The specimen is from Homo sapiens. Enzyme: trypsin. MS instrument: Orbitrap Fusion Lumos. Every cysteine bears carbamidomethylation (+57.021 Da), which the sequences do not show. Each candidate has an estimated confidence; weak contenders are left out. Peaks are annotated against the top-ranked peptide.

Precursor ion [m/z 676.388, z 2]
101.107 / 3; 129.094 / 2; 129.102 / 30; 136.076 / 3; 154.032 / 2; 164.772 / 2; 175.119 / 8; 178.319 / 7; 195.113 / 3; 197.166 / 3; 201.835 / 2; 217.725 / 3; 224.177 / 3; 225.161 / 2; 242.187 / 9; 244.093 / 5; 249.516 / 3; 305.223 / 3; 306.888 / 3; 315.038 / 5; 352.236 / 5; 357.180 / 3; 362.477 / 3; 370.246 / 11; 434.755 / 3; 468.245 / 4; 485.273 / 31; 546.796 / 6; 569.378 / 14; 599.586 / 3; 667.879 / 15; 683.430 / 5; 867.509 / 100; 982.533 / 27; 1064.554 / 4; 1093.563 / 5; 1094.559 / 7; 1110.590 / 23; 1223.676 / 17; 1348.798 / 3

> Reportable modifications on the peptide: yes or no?
No reportable modification.

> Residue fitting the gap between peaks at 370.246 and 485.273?
The gap is 115.027, which matches aspartate (D), residue mass 115.027.

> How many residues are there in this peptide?
Length: 12 residues.

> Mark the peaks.
mz,ion
175.119,y1
569.378,y5
867.509,y8
982.533,y9
1110.590,y10
1223.676,y11
242.187,b2
370.246,b3
485.273,b4
1093.563,y10-NH3
546.796,y10-H2O 2+
224.177,b2-H2O
225.161,b2-NH3
352.236,b3-H2O
468.245,b4-NH3
101.107,a1
667.879,prec-NH3 2+
244.093,internal QD
357.180,internal LQD

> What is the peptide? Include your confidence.
KLQDPSNPAIIR (0.99)

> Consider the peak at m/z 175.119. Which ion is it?
At m/z 175.119 the ion is y1, which denotes the last residue (R), charge 1+.

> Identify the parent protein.
Putative RRN3-like protein RRN3P2 (RRN3P2, A6NIE6), residues 275 to 286; the same sequence is also encoded elsewhere (other genes: 1).